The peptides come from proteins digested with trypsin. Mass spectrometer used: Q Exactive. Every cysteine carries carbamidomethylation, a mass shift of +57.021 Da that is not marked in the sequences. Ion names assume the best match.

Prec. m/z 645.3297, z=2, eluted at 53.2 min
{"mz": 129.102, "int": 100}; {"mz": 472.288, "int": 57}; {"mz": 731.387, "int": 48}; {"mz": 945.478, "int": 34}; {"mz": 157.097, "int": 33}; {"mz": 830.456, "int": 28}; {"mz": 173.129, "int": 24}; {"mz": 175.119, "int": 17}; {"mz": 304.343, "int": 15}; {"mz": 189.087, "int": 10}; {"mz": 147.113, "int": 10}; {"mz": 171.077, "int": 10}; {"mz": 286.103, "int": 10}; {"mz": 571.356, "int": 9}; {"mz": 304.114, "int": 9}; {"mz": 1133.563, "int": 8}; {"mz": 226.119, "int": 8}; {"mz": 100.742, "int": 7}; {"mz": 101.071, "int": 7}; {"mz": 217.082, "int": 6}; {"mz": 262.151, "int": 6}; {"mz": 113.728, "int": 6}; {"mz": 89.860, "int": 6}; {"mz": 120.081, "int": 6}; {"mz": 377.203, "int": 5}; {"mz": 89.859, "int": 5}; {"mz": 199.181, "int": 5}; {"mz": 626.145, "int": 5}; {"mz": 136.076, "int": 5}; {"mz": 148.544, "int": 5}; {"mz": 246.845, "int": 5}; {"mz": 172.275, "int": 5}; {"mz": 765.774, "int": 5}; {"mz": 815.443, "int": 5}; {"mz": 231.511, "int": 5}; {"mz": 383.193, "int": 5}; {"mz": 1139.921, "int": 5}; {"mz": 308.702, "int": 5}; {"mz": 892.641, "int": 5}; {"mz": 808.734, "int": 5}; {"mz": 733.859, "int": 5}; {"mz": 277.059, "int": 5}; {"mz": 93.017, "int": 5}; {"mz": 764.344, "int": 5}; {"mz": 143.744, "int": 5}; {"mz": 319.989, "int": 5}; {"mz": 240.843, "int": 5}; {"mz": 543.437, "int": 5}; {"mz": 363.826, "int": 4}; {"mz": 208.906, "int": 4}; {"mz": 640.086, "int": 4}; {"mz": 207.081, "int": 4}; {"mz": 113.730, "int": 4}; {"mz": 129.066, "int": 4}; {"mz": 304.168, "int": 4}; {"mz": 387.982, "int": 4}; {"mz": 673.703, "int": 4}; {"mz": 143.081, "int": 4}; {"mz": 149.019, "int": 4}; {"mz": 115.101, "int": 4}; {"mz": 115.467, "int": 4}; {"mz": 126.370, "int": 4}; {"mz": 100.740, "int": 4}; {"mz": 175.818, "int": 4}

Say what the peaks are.
* 175.119 = y1+
* 262.151 = y2+
* 472.288 = y4+
* 571.356 = y5+
* 731.387 = y6+
* 830.456 = y7+
* 945.478 = y8+
* 1133.563 = y10+
* 157.097 = b2+
* 226.119 = b3-H2O+
* 129.102 = a2+
* 171.077 = int ST-H2O
* 189.087 = int ST
* 217.082 = int TD
* 286.103 = int STD-H2O
* 304.114 = int STD

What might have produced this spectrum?
GVSTDVCVPISR (99%)

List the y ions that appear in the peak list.
y1, y2, y4, y5, y6, y7, y8 and y10.

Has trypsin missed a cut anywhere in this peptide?
None present.